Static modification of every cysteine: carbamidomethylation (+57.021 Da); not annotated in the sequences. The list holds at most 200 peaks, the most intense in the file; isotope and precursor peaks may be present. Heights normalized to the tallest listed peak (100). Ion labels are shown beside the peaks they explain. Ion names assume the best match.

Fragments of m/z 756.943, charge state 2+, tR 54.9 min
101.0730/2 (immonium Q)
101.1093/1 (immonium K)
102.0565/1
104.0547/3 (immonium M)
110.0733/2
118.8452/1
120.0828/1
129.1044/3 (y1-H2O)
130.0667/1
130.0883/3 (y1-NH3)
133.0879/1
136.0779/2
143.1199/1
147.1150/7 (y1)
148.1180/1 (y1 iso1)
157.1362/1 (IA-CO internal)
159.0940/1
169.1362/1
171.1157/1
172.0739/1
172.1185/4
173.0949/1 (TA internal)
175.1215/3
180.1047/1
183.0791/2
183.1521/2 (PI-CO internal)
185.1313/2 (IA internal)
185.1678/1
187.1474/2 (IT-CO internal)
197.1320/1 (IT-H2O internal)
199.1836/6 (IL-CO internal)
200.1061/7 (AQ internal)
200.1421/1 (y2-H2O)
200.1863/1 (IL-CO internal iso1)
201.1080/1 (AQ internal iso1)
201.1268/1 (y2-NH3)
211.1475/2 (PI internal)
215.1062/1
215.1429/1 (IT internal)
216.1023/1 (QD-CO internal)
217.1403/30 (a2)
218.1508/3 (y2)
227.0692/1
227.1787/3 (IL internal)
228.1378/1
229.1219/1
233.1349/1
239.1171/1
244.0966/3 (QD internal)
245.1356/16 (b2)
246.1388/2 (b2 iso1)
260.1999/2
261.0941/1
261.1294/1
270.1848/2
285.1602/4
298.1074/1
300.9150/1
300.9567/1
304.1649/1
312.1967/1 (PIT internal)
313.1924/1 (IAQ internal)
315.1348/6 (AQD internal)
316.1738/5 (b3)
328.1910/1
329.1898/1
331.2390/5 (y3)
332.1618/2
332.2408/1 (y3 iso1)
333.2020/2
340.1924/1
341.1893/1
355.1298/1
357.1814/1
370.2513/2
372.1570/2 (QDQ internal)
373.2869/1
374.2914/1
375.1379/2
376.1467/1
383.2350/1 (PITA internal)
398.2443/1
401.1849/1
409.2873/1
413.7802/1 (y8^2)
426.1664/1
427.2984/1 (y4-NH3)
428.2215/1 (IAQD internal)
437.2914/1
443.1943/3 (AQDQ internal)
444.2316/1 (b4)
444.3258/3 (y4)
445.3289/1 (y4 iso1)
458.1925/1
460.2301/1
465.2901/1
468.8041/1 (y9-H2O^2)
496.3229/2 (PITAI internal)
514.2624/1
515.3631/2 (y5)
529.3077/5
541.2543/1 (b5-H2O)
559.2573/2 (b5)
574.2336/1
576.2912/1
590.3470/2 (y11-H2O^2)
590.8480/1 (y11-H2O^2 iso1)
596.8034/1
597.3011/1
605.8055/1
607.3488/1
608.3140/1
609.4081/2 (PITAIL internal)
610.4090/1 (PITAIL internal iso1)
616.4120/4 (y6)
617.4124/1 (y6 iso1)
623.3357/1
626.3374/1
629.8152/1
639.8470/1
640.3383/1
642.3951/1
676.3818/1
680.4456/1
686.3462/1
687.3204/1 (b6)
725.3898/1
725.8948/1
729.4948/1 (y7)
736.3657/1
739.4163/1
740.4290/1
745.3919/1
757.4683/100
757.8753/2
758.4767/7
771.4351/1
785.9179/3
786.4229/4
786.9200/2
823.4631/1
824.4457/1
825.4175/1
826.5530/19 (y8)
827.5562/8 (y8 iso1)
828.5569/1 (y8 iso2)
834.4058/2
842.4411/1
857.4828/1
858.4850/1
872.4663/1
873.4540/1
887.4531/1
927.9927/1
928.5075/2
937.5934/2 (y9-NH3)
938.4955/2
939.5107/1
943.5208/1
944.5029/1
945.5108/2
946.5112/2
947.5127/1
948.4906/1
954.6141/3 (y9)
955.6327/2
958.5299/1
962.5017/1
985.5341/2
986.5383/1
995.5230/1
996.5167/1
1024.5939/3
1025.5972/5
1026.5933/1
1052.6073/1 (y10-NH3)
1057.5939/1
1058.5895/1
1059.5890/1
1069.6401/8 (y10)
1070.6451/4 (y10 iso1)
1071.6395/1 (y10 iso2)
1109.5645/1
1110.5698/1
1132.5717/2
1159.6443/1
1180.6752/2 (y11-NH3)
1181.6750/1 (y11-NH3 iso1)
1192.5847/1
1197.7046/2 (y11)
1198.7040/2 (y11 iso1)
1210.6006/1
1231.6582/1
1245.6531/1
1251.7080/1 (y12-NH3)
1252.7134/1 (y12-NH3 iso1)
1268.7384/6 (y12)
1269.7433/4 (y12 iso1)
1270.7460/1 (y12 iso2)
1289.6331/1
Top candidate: MIAQDQPITAILAK (0.90)
PTMs: none
Calculated monoisotopic mass: 1511.8382 Da
Measured neutral mass: 1511.871 Da
Stretches of unproven order: M1-I2

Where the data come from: The sample: material: bacterial cells; medium: meat simulation medium; time: exponential growth phase. Digestion was done with trypsin. Instrument and fragmentation method: Q Exactive HF-X, HCD.